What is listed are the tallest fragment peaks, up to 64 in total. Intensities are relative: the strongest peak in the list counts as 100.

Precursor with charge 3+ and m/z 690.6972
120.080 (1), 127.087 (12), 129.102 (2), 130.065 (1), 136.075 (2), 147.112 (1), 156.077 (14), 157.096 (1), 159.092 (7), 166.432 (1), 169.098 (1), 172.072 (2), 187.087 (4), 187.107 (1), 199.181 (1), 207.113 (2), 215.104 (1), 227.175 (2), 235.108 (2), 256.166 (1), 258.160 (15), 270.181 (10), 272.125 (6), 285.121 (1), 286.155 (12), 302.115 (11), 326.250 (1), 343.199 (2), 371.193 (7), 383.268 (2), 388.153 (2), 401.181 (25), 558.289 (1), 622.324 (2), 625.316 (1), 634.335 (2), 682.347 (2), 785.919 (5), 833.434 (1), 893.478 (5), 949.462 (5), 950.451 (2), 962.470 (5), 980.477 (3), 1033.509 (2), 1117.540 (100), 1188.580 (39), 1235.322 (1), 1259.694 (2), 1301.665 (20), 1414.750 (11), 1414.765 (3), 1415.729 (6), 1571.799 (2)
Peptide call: VWDVGVLLAPAPRPDQAEH, 99%
Modifications: none
Elemental formula: C94H144N26O27
Explained intensity: 82%
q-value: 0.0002
From protein: WD repeat and FYVE domain-containing protein 2 (LOC113493185, A0A7E5VEY9)
Position in protein: 400-418
Protein's organism: Trichoplusia ni
Fragment annotation:
1117.540 y10
1188.580 y11
401.181 b3
1301.665 y12
258.160 a2
156.077 y1
286.155 b2
1414.750 y13
302.115 int(WD)
270.181 int(GVL)
371.193 int(DVGV)
159.092 immonium W
272.125 int(DVG)
949.462 y8
785.919 y15 2+
893.478 b17 2+
634.335 int(PAPRPD)
227.175 int(LL)
129.102 int(VG-CO)
383.268 int(GVLL)
215.104 int(DV)
285.121 y2
187.107 int(DV-CO)
199.181 int(LL-CO)
157.096 int(VG)
256.166 int(VGV)
169.098 int(AP)

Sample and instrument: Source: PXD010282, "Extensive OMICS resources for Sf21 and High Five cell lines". Species listed for the study: Spodoptera frugiperda and Trichoplusia ni. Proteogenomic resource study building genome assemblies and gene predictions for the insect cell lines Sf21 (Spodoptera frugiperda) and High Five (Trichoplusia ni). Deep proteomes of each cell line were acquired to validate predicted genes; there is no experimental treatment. The sample: strain: High Five; material: cells; extract: tryptic peptides, high pH reversed-phase prefractionated; method: MaxQuant Andromeda peak list, HCD FTMS. Protease used: trypsin. Charge deconvolution was applied to those fragments whose charge was readable.